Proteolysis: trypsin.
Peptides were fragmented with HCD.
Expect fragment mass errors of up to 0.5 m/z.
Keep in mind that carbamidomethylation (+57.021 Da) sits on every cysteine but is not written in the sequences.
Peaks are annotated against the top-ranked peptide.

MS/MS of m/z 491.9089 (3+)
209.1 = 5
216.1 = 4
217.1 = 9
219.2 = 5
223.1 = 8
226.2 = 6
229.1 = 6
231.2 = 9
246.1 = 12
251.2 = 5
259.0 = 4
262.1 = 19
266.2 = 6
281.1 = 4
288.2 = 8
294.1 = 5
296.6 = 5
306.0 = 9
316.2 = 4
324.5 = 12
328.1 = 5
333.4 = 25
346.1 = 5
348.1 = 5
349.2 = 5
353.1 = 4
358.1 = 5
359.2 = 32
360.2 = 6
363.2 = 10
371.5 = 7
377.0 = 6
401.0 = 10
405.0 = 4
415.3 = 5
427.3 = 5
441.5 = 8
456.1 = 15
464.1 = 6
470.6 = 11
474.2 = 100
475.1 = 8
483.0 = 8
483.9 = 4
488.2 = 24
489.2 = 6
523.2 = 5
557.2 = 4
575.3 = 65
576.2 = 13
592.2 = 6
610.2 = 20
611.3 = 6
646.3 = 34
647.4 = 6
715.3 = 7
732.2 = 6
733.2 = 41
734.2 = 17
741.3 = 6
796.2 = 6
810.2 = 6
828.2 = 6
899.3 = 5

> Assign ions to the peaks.
y2 +AR (246.1), y3 +I (359.2), y4 +E (488.2), y5 +S (575.3), y6 +A (646.3), y7 +S (733.2), b2 +KH (266.2), b5 +AGE (523.2), b5^2+ (262.1), b6 +S (610.2), b6^2+ (306.0), b7 +M (741.3), b9 +SA (899.3), y2-NH3 (229.1), y3 iso1 (360.2), y4 iso1 (489.2), y5 iso1 (576.2), b6 iso1 (611.3), y6 iso1 (647.4), y7 iso1 (734.2)

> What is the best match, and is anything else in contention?
KHAGESMSASEIAR (confident)

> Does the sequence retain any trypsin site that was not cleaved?
1 found, after K1.

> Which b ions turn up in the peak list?
b2, b5, b6, b7 and b9.

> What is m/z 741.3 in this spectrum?
Identity of m/z 741.3: b7 - the first 7 residues (KHAGESM), charge 1+.

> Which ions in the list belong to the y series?
y2, y3, y4, y5, y6 and y7.